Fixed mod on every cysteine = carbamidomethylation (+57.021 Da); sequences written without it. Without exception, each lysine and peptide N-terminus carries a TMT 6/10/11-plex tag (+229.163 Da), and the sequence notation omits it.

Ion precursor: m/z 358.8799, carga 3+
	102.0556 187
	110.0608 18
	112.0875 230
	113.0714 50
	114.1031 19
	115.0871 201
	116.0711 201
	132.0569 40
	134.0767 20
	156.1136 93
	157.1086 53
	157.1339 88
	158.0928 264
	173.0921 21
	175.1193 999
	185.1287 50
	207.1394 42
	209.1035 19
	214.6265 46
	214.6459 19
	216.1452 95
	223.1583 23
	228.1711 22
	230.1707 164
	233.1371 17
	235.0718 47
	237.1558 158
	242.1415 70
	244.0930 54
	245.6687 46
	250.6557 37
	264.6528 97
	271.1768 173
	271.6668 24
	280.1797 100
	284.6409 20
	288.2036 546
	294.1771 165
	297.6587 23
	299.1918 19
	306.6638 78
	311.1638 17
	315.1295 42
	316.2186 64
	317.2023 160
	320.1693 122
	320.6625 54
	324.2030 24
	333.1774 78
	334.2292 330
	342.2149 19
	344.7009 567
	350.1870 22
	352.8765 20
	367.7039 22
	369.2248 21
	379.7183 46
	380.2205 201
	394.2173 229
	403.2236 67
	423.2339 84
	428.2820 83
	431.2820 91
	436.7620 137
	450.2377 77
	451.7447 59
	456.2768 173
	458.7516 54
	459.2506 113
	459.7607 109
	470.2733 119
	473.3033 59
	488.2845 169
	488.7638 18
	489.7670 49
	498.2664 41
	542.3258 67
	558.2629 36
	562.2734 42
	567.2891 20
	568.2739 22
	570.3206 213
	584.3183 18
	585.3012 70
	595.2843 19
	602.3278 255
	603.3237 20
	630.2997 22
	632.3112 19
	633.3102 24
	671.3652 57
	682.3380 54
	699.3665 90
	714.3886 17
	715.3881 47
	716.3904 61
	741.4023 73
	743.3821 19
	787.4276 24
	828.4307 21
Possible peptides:
1) SRNEAIR, 50%
2) SRNEALR, 50%
These differ only by I and L, which have the same mass.
Precursor neutral mass: 1073.618 Da
Ion assignments for the leading candidate: E immonium (102.06); R-NH3 immonium (112.09); y1-H2O (157.11); int. AI-CO (157.13); y1-NH3 (158.09); y1 (175.12); int. AI (185.13); whole tag (230.17); b2²⁺ (237.16); int. NE (244.09); y2-NH3 (271.18); y2 (288.20); b3²⁺ (294.18); int. NEA (315.13); b1 (317.20); y3-NH3 (342.21); b4-NH3²⁺ (350.19); prec-H2O³⁺ (352.88); y6²⁺ (379.72); b5²⁺ (394.22); b2-NH3 (456.28); y4-H2O (470.27); b2 (473.30); y4 (488.28); b3-NH3 (570.32); y5-H2O (584.32); y5-NH3 (585.30); y5 (602.33); b4-NH3 (699.37); b4 (716.39); y6-NH3 (741.40); b5 (787.43)

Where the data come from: Species of origin: Mus musculus. Conditions of this sample: material: skeletal muscle. Peptides were generated by digestion with trypsin. Run on Q Exactive HF.